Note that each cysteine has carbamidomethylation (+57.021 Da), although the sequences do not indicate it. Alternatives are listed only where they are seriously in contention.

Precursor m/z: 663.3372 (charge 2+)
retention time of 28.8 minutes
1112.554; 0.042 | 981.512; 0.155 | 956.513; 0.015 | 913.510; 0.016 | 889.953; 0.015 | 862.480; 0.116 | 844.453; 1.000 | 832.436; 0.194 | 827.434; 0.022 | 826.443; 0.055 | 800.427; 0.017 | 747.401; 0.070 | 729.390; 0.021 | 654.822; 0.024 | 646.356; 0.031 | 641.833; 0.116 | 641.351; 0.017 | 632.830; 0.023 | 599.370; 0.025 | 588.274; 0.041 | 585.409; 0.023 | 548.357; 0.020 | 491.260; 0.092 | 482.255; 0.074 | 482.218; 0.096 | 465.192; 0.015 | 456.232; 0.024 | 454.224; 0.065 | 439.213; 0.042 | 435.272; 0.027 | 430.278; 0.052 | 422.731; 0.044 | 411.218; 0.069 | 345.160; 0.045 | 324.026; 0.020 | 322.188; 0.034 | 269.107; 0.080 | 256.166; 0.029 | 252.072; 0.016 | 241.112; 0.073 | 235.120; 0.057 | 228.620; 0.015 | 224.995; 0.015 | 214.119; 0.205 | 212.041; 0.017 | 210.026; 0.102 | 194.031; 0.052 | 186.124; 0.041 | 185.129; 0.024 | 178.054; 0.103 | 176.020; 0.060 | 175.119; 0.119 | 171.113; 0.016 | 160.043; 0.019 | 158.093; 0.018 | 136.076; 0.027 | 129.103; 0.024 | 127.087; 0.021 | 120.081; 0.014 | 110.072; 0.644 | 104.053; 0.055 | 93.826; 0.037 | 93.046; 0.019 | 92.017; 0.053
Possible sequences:
1. [+43.0058]-GIMHPTSEAALR: fairly high, 85%
Modifications: carbamylation on the N-terminus
Molecular formula: C55H92N18O18S
Calculated monoisotopic mass: 1324.6558 Da
Precursor mass error: +3.1 ppm
Explained intensity: 69%
Backbone bonds with an ion: 7 of 11
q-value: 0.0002
Source protein: Glutamate--tRNA ligase (gltX, A0A0S4KQP0)
Protein positions: 130-141
Precursor neutral mass: 1324.660 Da
Fragment ions: Imm-M (104.053); Imm-H (110.072); y1-NH3+ (158.093); y1+ (175.119); AL internal (185.129); a2+ (186.124); b2+ (214.119); HP internal (235.120); MH-CO internal (241.112); AAL internal (256.166); MH internal (269.107); b3+ (345.160); y8++ (422.731); y4+ (430.278); a4+ (454.224); b4+ (482.218); y9-H2O++ (482.255); y9++ (491.260); y6+ (646.356); precursor-NH3++ (654.822); y7-H2O+ (729.390); y7+ (747.401); y8-H2O+ (826.443); y8-NH3+ (827.434); y8+ (844.453); y9+ (981.512); y10+ (1112.554)

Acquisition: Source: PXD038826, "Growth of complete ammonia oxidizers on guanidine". This one is from Candidatus Nitrospira inopinata. Digestion protease: trypsin. Acquired on Q Exactive HF with HCD.